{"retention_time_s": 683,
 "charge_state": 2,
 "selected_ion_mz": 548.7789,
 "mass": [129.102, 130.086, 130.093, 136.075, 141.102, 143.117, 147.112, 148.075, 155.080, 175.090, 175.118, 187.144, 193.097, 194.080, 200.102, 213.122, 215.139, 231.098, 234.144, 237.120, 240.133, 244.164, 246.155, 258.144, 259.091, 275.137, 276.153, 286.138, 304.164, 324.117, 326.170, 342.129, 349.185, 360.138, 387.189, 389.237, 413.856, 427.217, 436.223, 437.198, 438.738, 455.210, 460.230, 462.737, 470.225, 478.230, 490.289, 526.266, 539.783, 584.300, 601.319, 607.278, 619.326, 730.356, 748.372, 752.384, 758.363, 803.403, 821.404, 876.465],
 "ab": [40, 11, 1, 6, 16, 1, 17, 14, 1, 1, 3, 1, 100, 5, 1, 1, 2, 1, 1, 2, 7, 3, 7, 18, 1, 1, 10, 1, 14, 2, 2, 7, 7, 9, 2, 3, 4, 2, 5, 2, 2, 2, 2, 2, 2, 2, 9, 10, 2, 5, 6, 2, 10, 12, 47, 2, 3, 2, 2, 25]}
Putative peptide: [Carbamidomethyl]-YKEETIEK
Confidence in the match: 85%
Other possibilities: n/a
Modified residues: carbamidomethylation on the N-terminus
Molecular formula: C48H77N11O18
Theoretical neutral mass: 1095.5448 Da
Precursor mass error: -1.4 ppm
Explained intensity: 74%
Backbone bonds with an ion: 7 of 7
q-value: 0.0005
Ions assigned:
193.097	a1
748.372	y6
129.102	y1-H2O
876.465	y7
258.144	y2-H2O
147.112	y1
730.356	y6-H2O
130.086	y1-NH3
619.326	y5
276.153	y2
490.289	y4
360.138	internal EET
342.129	internal EET-H2O
349.185	b2
136.075	imm. Y
601.319	y5-H2O
389.237	y3
478.230	b3
215.139	internal TI
539.783	parent-H2O++
821.404	b6
387.189	internal KEE
803.403	b6-H2O
607.278	b4
438.738	y7++
187.144	internal TI-CO
259.091	internal EE
231.098	internal ET

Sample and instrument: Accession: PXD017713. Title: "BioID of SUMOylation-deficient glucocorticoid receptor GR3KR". Derived from Homo sapiens. Enzymatic digestion was performed using trypsin. Instrument: LTQ Orbitrap Elite (fragmentation by HCD).